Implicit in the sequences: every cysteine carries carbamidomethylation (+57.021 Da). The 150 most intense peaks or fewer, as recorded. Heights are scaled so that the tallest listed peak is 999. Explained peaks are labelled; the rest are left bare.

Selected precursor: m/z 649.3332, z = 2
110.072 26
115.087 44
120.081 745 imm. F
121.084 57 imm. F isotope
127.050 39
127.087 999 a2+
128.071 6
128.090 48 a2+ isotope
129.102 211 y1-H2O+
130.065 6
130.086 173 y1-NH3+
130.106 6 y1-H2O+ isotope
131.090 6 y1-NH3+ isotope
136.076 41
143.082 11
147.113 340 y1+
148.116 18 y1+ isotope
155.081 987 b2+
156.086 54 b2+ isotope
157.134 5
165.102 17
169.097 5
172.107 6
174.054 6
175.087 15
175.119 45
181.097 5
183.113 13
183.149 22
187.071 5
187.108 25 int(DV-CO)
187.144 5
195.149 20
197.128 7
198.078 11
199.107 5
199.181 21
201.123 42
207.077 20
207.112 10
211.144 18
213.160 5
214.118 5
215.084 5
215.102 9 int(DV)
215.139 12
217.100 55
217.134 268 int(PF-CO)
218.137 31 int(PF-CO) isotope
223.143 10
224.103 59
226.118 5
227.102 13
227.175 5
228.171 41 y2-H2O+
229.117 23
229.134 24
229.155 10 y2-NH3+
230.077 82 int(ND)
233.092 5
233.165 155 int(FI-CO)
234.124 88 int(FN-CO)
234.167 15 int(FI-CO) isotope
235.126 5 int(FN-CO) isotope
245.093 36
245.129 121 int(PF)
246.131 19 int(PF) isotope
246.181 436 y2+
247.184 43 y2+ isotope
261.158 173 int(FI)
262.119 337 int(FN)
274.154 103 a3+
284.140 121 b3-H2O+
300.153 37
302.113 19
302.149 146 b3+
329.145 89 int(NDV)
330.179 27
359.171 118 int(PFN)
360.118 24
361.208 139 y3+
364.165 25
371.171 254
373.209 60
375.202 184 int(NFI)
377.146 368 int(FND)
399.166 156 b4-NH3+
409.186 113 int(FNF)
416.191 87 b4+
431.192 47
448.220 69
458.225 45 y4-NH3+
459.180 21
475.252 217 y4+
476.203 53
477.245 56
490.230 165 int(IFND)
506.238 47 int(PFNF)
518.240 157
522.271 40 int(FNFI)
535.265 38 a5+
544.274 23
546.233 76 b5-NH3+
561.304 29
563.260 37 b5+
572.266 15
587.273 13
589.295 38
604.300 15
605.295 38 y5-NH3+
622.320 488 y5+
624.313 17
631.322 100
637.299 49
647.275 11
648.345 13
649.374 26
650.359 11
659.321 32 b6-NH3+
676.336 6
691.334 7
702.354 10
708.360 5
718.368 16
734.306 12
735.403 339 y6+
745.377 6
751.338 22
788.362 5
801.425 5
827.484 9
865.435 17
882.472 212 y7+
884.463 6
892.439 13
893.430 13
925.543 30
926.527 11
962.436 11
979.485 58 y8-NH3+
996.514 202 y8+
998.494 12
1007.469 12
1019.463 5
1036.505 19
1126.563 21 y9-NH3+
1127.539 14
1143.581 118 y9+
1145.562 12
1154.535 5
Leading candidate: GPFNFIFNDVK
ID confidence: 99%
Mods: none; Elemental formula: C63H88N14O16; Theoretical neutral mass: 1296.6503 Da; Precursor error: +1.2 ppm

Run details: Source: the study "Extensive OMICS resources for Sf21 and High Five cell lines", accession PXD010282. The study covers Spodoptera frugiperda and Trichoplusia ni. Experimental condition: strain: Sf21; material: cells; extract: tryptic peptides, high pH reversed-phase prefractionated; method: MaxQuant Andromeda peak list, HCD FTMS. Digestion: trypsin. Fragments with a clear isotope pattern were recalculated as singly charged ions.